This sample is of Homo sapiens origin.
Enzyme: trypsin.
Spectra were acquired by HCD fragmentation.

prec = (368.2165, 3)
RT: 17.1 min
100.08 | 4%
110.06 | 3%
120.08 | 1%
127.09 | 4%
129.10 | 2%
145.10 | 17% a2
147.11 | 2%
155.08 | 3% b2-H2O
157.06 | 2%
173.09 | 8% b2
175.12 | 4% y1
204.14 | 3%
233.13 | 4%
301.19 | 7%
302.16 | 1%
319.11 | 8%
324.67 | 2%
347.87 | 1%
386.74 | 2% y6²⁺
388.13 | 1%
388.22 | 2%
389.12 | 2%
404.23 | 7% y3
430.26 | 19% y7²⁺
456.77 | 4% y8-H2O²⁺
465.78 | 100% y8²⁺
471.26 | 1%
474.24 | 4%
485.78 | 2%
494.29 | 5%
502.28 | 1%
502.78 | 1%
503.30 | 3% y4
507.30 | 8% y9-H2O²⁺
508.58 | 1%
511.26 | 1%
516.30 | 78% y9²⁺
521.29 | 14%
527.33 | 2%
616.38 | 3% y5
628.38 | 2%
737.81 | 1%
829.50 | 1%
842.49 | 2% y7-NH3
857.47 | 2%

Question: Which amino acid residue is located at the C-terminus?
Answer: Arginine [R].

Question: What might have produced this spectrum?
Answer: ATASRLVTQR (99%)